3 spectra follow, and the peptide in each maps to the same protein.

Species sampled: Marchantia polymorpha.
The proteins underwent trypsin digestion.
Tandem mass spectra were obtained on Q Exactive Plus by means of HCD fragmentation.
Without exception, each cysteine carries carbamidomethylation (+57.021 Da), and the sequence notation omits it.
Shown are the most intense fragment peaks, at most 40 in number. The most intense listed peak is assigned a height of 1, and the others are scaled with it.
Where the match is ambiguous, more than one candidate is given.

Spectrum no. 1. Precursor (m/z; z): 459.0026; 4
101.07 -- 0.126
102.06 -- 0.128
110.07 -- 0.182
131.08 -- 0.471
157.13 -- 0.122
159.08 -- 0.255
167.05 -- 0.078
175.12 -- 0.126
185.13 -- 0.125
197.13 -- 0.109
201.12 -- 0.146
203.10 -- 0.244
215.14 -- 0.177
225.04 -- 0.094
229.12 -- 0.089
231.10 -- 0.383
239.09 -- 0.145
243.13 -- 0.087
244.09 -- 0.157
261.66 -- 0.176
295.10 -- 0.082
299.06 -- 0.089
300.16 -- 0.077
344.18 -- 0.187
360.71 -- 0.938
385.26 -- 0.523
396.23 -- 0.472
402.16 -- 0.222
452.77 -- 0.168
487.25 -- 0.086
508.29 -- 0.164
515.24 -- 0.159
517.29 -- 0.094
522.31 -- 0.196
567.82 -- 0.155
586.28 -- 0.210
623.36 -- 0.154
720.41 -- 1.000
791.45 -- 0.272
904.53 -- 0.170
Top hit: SAQDIALTELAPTHPIR, 99%
Fragment assignments: imm(Q) (101.07) | imm(E) (102.06) | imm(H) (110.07) | a2 (131.08) | int. IA-CO (157.13) | b2 (159.08) | y1 (175.12) | int. IA (185.13) | int. LT-H2O (197.13) | int. DI-CO (201.12) | int. TE-CO (203.10) | int. LT (215.14) | int. DI (229.12) | int. TE (231.10) | int. EL (243.13) | int. QD (244.09) | y4 2+ (261.66) | int. DIA (300.16) | int. LTE (344.18) | y6 2+ (360.71) | y3 (385.26) | y7 2+ (396.23) | b4 (402.16) | y8 2+ (452.77) | a5 (487.25) | y9-H2O 2+ (508.29) | b5 (515.24) | y9 2+ (517.29) | y4 (522.31) | y10 2+ (567.82) | b6 (586.28) | y5 (623.36) | y6 (720.41) | y7 (791.45) | y8 (904.53)

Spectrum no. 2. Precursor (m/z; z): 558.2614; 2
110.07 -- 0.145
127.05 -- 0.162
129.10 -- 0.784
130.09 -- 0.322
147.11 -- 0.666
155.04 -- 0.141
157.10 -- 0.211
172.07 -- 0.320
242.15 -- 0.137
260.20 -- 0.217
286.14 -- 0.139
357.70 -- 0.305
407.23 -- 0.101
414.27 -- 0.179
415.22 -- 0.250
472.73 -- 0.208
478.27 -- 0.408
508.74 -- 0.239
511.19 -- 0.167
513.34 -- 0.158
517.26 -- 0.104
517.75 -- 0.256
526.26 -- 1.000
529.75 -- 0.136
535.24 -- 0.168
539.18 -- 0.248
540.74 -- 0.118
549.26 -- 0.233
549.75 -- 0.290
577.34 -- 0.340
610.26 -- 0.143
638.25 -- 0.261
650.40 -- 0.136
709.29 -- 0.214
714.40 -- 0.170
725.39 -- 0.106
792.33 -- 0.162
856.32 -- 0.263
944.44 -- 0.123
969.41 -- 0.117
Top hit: GNDDHVAM[+15.9949]IK, 99%
Fragment assignments: imm(H) (110.07) | y1-H2O (129.10) | y1-NH3 (130.09) | y1 (147.11) | b2-NH3 (155.04) | b2 (172.07) | y2 (260.20) | y6 2+ (357.70) | y3 (407.23) | y4-CH4SO (414.27) | y7 2+ (415.22) | y8 2+ (472.73) | y4 (478.27) | a5 (511.19) | y5-CH4SO (513.34) | precursor-CH4SO 2+ (526.26) | y9 2+ (529.75) | b5 (539.18) | precursor-H2O 2+ (549.26) | precursor-NH3 2+ (549.75) | y5 (577.34) | a6 (610.26) | b6 (638.25) | y6-CH4SO (650.40) | b7 (709.29) | y6 (714.40) | b8-CH4SO (792.33) | b8 (856.32) | y8 (944.44) | b9 (969.41)

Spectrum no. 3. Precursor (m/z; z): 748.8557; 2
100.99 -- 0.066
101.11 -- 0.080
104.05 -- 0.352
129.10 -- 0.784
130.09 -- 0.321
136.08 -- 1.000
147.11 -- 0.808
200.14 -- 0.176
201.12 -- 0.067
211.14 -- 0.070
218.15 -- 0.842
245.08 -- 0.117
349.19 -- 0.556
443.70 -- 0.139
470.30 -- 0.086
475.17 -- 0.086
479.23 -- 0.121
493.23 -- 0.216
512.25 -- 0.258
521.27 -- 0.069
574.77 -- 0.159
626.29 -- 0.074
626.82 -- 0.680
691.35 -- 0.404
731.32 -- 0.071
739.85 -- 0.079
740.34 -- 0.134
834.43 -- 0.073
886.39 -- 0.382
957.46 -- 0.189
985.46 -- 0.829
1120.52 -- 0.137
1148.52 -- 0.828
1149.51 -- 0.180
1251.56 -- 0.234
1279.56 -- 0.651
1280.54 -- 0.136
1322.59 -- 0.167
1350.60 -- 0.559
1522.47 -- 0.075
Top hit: DELREENVYMAK, 99%
Fragment assignments: imm(K) (101.11) | imm(M) (104.05) | y1-H2O (129.10) | y1-NH3 (130.09) | imm(Y) (136.08) | y1 (147.11) | y2-H2O (200.14) | y2-NH3 (201.12) | y2 (218.15) | b2 (245.08) | y3 (349.19) | b7 2+ (443.70) | b8 2+ (493.23) | y4 (512.25) | b9 2+ (574.77) | y10 2+ (626.82) | y11 2+ (691.35) | precursor-H2O 2+ (739.85) | precursor-NH3 2+ (740.34) | b7 (886.39) | a8 (957.46) | b8 (985.46) | a9 (1120.52) | b9 (1148.52) | a10 (1251.56) | b10 (1279.56) | b11 (1350.60)

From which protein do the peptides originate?
14-3-3 domain-containing protein (AXG93_1130s1190, A0A176VJA6).

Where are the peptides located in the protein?
DELREENVYMAK (5-16), GNDDHVAMIK (80-89), SAQDIALTELAPTHPIR (160-176).

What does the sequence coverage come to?
The sequence coverage is 39 of 260 residues, equal to 15%.